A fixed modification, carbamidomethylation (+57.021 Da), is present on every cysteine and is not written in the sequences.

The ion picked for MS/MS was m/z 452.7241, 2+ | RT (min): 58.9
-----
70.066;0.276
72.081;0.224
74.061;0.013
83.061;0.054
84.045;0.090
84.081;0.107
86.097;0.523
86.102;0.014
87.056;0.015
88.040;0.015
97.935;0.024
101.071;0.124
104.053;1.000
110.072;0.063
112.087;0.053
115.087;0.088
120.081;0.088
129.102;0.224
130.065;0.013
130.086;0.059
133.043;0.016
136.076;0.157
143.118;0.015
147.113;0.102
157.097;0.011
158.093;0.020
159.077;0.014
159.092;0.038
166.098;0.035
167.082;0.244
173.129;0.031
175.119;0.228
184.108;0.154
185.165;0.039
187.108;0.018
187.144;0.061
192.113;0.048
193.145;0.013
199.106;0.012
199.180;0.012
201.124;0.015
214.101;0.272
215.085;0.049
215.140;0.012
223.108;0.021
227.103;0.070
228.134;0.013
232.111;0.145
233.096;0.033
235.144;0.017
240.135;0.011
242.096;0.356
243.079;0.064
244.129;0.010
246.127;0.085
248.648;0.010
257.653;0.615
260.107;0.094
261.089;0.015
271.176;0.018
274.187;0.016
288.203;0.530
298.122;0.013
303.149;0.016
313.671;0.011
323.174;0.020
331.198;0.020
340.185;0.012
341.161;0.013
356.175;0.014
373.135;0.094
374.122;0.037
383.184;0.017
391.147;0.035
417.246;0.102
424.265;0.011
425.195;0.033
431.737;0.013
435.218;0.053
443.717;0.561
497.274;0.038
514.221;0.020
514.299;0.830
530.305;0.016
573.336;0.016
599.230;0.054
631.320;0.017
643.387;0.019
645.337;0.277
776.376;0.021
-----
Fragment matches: imm P (70.066), imm E-H2O (84.045), imm L/I (86.097), a1 (101.071), imm M (104.053), imm R-NH3 (112.087), y1-NH3 (158.093), y1 (175.119), int. PE-CO (199.106), int. PE (227.103), a2 (232.111), b2-H2O (242.096), b2-NH3 (243.079), y4-H2O²⁺ (248.648), y4²⁺ (257.653), b2 (260.107), y2-NH3 (271.176), y2 (288.203), y5²⁺ (323.174), int. PEI (340.185), b3-H2O (373.135), b3-NH3 (374.122), b3 (391.147), y3 (417.246), parent-H2O²⁺ (443.717), y4-NH3 (497.274), y4 (514.299), b5-H2O (599.230), y5 (645.337), y6 (776.376)
Matches:
  QMMPEIR (confidence 0.99)
Chemical formula: C37H65N11O11S2; Theoretical neutral mass: 903.4306 Da; Precursor mass error: +3.3 ppm; Matched intensity: 69%; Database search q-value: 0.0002; Protein: V-type proton ATPase subunit E (NEMVEDRAFT_v1g237075, A7SAS6); Measured neutral mass: 903.434 Da

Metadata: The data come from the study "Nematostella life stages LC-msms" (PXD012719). Organism(s): Nematostella vectensis. The protease here was trypsin. How were the spectra acquired? On Q Exactive, using HCD.